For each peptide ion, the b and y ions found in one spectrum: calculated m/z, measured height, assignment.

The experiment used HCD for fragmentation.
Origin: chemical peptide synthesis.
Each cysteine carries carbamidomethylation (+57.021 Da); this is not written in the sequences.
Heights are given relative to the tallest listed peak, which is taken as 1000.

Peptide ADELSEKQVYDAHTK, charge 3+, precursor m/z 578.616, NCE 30
147.113 / 50 <y1>
187.071 / 890 <b2>
228.632 / 10 <y4^2>
248.160 / 240 <y2>
286.145 / 20 <y5^2>
316.114 / 600 <b3>
367.677 / 160 <y6^2>
385.219 / 190 <y3>
417.211 / 10 <y7^2>
429.198 / 100 <b4>
451.217 / 80 <b8^2>
456.257 / 450 <y4>
481.241 / 10 <y8^2>
516.230 / 30 <b5>
545.288 / 290 <y9^2>
571.283 / 560 <y5>
609.809 / 130 <y10^2>
653.325 / 940 <y11^2>
709.867 / 680 <y12^2>
734.347 / 1000 <y6>
773.368 / 90 <b7>
774.389 / 660 <y13^2>
794.368 / 10 <b14^2>
831.902 / 520 <y14^2>
833.415 / 440 <y7>
901.426 / 340 <b8>
961.474 / 300 <y8>
1000.495 / 120 <b9>
1089.569 / 100 <y9>
1218.611 / 10 <y10>
1305.643 / 40 <y11>

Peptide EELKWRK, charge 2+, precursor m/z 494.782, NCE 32
147.113 / 50 <y1>
259.092 / 390 <b2>
303.214 / 120 <y2>
309.198 / 110 <y4^2>
365.740 / 350 <y5^2>
421.730 / 460 <b6^2>
430.261 / 120 <y6^2>
489.293 / 1000 <y3>
617.388 / 660 <y4>
730.472 / 510 <y5>
842.452 / 120 <b6>
859.515 / 50 <y6>

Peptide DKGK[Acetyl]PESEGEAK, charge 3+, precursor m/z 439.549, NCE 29
147.113 / 170 <y1>
218.150 / 380 <y2>
236.132 / 50 <b4^2>
244.129 / 120 <b2>
284.658 / 50 <b5^2>
301.151 / 30 <b3>
310.648 / 10 <y6^2>
349.179 / 40 <b6^2>
392.695 / 20 <b7^2>
404.214 / 400 <y4>
423.696 / 280 <y8^2>
471.256 / 1000 <b4>
533.257 / 280 <y5>
568.309 / 80 <b5>
620.289 / 700 <y6>
697.352 / 90 <b6>
749.331 / 140 <y7>
784.384 / 30 <b7>
846.384 / 100 <y8>

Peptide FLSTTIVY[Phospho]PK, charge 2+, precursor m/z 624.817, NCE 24
244.166 / 100 <y2>
261.160 / 430 <b2>
348.192 / 80 <b3>
400.701 / 10 <y6^2>
449.239 / 10 <b4>
487.195 / 150 <y3>
494.741 / 20 <y8^2>
550.287 / 30 <b5>
551.283 / 30 <y9^2>
586.264 / 210 <y4>
663.371 / 20 <b6>
699.348 / 180 <y5>
762.440 / 20 <b7>
800.395 / 200 <y6>
901.443 / 160 <y7>
988.475 / 1000 <y8>
1005.469 / 10 <b8>
1101.559 / 50 <y9>

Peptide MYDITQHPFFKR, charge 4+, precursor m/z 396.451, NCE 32
175.119 / 200 <y1>
295.111 / 30 <b2>
303.214 / 50 <y2>
347.705 / 160 <y5^2>
410.138 / 50 <b3>
416.235 / 190 <y6^2>
450.282 / 110 <y3>
530.788 / 180 <y8^2>
587.330 / 70 <y9^2>
597.351 / 140 <y4>
644.844 / 110 <y10^2>
694.404 / 1000 <y5>
831.462 / 220 <y6>
959.521 / 40 <y7>
1060.569 / 30 <y8>

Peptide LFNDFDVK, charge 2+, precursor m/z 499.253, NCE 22
147.113 / 30 <y1>
246.181 / 140 <y2>
261.160 / 340 <b2>
361.208 / 20 <y3>
375.203 / 30 <b3>
442.711 / 60 <y7^2>
490.230 / 30 <b4>
508.277 / 50 <y4>
623.304 / 80 <y5>
737.346 / 1000 <y6>
752.325 / 60 <b6>
884.415 / 280 <y7>

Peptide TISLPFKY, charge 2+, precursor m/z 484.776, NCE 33
182.081 / 90 <y1>
215.139 / 370 <b2>
277.652 / 10 <y4^2>
302.171 / 160 <b3>
310.176 / 500 <y2>
457.245 / 90 <y3>
554.297 / 1000 <y4>
667.381 / 90 <y5>
754.413 / 500 <y6>
867.497 / 20 <y7>